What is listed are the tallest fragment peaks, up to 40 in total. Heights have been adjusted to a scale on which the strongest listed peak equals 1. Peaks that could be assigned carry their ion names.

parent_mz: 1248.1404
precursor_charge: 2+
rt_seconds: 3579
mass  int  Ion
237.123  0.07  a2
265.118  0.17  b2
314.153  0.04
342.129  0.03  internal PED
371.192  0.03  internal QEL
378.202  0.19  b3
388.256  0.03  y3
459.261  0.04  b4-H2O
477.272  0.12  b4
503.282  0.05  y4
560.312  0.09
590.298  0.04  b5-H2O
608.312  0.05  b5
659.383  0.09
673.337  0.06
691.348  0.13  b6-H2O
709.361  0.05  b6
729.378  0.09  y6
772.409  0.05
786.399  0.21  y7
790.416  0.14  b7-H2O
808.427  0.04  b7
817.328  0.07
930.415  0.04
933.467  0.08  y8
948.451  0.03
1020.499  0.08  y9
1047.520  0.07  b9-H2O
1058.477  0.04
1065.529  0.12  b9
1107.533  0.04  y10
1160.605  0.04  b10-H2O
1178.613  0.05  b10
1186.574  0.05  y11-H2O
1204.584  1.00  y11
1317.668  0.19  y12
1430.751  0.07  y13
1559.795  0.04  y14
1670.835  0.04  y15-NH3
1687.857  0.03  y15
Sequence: TYIVMTVQELLPSSFGPEDLQK (99%)
Precursor error: -0.1 ppm; Intensity explained: 87%; From protein: Cytidine deaminase (CDA, P32320); Location: 123-144; Organism: Homo sapiens; Residues the ladder does not order: T1-Y2, P17-E18, L20-K22

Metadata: The sample comes from Homo sapiens. Fragmentation: HCD.